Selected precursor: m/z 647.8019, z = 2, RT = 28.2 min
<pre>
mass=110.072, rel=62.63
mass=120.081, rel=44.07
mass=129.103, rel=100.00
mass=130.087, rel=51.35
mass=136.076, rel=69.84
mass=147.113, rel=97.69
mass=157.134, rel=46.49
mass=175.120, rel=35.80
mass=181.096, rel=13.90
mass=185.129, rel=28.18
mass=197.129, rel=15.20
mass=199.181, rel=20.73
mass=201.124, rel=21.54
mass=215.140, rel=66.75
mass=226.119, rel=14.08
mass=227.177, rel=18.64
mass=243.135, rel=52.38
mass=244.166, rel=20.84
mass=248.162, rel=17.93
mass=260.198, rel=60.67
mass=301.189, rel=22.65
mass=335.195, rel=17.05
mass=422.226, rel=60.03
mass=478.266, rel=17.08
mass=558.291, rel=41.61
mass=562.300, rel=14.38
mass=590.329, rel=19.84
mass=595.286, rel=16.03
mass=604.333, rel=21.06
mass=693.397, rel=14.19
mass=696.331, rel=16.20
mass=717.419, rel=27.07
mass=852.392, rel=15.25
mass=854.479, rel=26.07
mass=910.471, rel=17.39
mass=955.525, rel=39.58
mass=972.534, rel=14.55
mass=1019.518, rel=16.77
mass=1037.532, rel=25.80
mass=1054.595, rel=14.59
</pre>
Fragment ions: 147.113 y1+ +K, 558.291 y5+, 852.392 y7+ +MY, 185.129 b2+ +AL, 129.103 y1-H2O+, 130.087 y1-NH3+, 157.134 a2+, 136.076 immonium Y
Match: ALEEMYPQGEK
ID confidence: 90%
Modifications: none
Calculated mass: 1293.5911 Da
Precursor mass error: -1.4 ppm
Intensity explained: 34%
Order not fixed by the main ion series: A1-L2, M5-Y6, P7-E10

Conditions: The protein sample was treated with trypsin for digestion. The data were collected using HCD fragmentation.